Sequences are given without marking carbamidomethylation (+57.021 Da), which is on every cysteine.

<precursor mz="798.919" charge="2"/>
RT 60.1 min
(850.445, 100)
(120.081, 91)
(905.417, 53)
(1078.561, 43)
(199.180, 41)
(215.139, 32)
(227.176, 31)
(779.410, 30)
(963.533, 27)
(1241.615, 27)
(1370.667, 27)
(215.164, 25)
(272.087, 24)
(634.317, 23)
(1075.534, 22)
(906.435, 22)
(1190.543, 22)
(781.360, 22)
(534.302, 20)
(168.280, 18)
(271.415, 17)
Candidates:
  LLEYDIASGTPVYR, probability 99%
Mods: none; Calculated mass: 1595.8195 Da; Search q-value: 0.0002; Source protein: DNA, SC005 (AO090005001347, Q2UQ90); Protein positions: 338-351; Protein's organism: Aspergillus oryzae; Measured neutral mass: 1595.823 Da; Residues the ladder does not order: S8-T10, P11-R14
Ions assigned:
(850.445, 100) <y8>
(120.081, 91) <?>
(905.417, 53) <?>
(1078.561, 43) <y10>
(199.180, 41) <a2>
(215.139, 32) <?>
(227.176, 31) <b2>
(779.410, 30) <y7>
(963.533, 27) <y9>
(1241.615, 27) <y11>
(1370.667, 27) <y12>
(215.164, 25) <?>
(272.087, 24) <?>
(634.317, 23) <b5>
(1075.534, 22) <?>
(906.435, 22) <?>
(1190.543, 22) <?>
(781.360, 22) <?>
(534.302, 20) <y4>
(168.280, 18) <?>
(271.415, 17) <?>

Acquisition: Species in the dataset: Lathyrus oleraceus and Aspergillus oryzae RIB40. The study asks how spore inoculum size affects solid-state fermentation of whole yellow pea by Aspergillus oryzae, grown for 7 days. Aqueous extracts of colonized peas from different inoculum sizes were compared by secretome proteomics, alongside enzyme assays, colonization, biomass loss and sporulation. Experimental condition: material: aqueous extract of colonized pea; time: 7 days; medium: whole yellow pea (solid-state fermentation). Proteolytic enzyme: trypsin. The mass spectrometer used for acquisition was Orbitrap Exploris 480.